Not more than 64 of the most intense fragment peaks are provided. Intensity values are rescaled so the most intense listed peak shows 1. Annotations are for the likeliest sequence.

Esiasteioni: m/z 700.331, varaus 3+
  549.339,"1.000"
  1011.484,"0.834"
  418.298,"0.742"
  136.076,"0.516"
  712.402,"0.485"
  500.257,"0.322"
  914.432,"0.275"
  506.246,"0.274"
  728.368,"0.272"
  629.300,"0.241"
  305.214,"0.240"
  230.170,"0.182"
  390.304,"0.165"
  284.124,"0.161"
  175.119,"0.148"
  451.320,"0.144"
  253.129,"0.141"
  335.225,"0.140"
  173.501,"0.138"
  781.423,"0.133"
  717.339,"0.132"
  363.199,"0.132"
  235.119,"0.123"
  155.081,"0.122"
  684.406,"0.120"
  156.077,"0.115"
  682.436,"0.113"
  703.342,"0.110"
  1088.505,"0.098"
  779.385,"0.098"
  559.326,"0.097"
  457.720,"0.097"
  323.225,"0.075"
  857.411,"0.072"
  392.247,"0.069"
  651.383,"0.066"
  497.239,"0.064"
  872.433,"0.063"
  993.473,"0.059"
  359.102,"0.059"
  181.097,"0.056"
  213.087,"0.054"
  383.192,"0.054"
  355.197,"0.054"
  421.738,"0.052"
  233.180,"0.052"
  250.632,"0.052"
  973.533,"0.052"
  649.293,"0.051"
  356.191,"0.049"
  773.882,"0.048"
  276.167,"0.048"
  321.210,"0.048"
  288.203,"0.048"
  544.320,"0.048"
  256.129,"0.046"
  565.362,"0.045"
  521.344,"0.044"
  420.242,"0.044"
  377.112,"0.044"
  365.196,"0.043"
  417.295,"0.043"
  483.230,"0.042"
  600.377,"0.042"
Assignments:
ion	m/z
y1 +R	175.119
y2 +T	276.167
y3 +S	363.199
y4 +H	500.257
y4²⁺	250.632
y5 +E	629.300
y6 +V	728.368
y7 +E	857.411
y8 +G	914.432
y8²⁺	457.720
y9 +P	1011.484
y9²⁺	506.246
b1 +[TMTpro]-I	418.298
b2 +M	549.339
b3 +Y	712.402
b4 +C[Carbamidomethyl]	872.433
b6 +TD	1088.505
y4-NH3	483.230
y9-H2O	993.473
y9-H2O²⁺	497.239
a1	390.304
a2	521.344
a3	684.406
internal-PG	155.081
internal-DP	213.087
internal-PGE	284.124
internal-C[Carbamidomethyl]TD-H2O	359.102
internal-C[Carbamidomethyl]TD	377.112
internal-PGEV	383.192
internal-PGEVEH	649.293
imm. Y	136.076
whole tag	305.214
Rank 1: [TMTpro]-IMYC[Carbamidomethyl]TDPGEVEHSTR
Confidence: 99%
Mods: a TMTpro tag on the N-terminus and carbamidomethylation on C4 | Intensity explained: 72% | Protein match: Seizure 6-like protein (Sez6l, D4AD89) | Location: 743-757 | Taxon: Rattus norvegicus

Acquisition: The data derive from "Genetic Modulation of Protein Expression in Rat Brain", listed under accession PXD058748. The origin of the sample is Rattus norvegicus. Sample conditions: material: whole brain. Digested with trypsin. The peptide ions were fragmented by HCD; the mass spectrometer was Orbitrap Fusion.